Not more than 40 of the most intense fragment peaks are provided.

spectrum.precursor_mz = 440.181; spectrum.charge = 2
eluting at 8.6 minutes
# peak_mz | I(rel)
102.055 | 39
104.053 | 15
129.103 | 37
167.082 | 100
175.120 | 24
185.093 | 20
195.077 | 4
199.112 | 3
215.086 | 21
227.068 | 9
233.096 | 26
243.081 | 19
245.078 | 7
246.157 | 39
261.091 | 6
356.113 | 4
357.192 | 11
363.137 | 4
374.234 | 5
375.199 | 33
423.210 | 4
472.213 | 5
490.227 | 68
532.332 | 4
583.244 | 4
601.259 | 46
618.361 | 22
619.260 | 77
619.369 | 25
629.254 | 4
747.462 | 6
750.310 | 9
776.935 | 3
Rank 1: EMEDEAR
P(correct): 99%
Alternatives: none close
Chemical formula: C33H54N10O16S; Calculated mass: 878.3440 Da; Cleavages seen: 6 of 6; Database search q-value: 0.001; Protein: Carbon monoxide dehydrogenase (SAMN02745219_00985, A0A1M6DNM0); Neutral mass: 878.347 Da
Peak labels: 490.227 is y4; 601.259 is y5-H2O; 246.157 is y2; 102.055 is a1; 375.199 is y3; 233.096 is a2; 175.120 is y1; 243.081 is b2-H2O; 104.053 is immonium M; 357.192 is y3-H2O; 750.310 is y6; 227.068 is internal ED-H2O; 245.078 is internal ED; 261.091 is b2; 472.213 is y4-H2O

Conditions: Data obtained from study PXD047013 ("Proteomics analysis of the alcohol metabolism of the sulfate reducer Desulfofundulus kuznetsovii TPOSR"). Organism of origin: Desulfofundulus sp. TPOSR. For digestion, trypsin was used. The instrument was Orbitrap Exploris 480, and the fragmentation method was HCD.